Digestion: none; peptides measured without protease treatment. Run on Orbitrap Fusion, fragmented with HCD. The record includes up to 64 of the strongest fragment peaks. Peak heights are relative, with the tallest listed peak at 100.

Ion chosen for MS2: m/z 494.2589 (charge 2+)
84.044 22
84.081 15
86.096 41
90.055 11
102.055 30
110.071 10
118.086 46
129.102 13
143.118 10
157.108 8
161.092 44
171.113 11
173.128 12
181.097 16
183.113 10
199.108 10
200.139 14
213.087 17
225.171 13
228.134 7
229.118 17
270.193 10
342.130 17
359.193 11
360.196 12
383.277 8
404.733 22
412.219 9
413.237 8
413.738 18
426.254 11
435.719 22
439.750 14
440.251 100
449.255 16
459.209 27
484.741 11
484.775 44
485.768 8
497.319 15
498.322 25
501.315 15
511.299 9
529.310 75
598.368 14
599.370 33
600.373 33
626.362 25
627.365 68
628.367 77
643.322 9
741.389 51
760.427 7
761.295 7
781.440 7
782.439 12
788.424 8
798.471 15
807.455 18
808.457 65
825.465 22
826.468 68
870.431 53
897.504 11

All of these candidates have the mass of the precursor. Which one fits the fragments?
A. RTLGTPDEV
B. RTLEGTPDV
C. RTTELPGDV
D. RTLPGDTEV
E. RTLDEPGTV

A. Count the b and y ions that match: 7 for A, 3 for B, 3 for C, 4 for D and 3 for E.

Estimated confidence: near certain
Ion assignments:
| m/z | ion |
|---|---|
| 84.044 | Imm-E-H2O |
| 86.096 | Imm-L/I |
| 102.055 | Imm-E |
| 118.086 | y1 |
| 229.118 | y2-H2O |
| 342.130 | internal-PDE |
| 435.719 | b8^2+ |
| 459.209 | y4 |
| 501.315 | a5 |
| 511.299 | b5-H2O |
| 529.310 | b5 |
| 598.368 | a6 |
| 626.362 | b6 |
| 741.389 | b7 |
| 870.431 | b8 |